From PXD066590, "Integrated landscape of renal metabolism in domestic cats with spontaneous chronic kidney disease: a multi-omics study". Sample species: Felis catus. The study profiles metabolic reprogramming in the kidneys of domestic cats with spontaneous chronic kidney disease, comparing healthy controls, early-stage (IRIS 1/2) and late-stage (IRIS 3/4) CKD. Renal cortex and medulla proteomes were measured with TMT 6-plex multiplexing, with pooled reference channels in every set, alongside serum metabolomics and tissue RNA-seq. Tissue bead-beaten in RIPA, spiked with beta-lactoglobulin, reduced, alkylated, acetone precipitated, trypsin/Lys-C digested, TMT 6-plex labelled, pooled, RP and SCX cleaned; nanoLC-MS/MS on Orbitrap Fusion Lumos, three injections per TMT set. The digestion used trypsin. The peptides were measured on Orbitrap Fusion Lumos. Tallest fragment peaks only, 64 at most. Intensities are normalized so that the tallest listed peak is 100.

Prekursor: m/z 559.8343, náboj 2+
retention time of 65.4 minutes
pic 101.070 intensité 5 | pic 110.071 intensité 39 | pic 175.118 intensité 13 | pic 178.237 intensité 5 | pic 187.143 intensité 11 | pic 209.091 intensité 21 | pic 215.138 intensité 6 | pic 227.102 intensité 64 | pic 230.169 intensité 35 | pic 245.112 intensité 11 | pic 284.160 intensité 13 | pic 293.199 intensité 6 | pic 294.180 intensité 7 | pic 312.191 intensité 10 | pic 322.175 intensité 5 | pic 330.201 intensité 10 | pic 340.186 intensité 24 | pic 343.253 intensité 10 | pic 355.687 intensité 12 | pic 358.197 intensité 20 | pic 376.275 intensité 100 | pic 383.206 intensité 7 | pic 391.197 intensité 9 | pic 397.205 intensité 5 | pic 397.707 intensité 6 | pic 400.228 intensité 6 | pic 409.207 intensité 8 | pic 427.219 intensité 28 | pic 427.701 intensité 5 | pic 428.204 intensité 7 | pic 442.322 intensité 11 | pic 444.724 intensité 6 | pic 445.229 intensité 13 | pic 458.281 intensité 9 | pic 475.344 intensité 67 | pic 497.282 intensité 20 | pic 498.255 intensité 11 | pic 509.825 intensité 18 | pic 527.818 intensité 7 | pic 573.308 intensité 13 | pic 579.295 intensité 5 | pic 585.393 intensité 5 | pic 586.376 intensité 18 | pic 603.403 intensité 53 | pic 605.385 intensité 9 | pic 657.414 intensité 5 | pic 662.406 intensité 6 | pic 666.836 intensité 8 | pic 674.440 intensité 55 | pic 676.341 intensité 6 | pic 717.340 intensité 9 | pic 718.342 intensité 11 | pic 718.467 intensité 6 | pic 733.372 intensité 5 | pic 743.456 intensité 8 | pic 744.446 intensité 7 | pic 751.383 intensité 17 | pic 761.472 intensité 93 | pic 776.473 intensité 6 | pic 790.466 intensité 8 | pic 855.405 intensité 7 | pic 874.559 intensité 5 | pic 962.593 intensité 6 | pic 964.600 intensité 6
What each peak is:
- y1, 376.275
- y2, 475.344
- y3, 603.403
- y4, 674.440
- y5, 761.472
- y6, 874.559
- b2, 245.112
- b3, 358.197
- b4, 445.229
- y3-H2O, 585.393
- y3-NH3, 586.376
- y4-NH3, 657.414
- y5-H2O, 743.456
- y5-NH3, 744.446
- b2-H2O, 227.102
- b3-H2O, 340.186
- b4-H2O, 427.219
- b5-H2O, 498.255
- a3, 330.201
- int. TL-CO, 187.143
- int. TL, 215.138
- immonium Q, 101.070
- whole tag, 230.169
Ranked matches:
1) [+42.0106]-TTLSAQVK[+229.1629]: secure, 99%
Bond coverage: 6 of 7; Protein's organism: Felis catus; Order taken from the database: T1-T2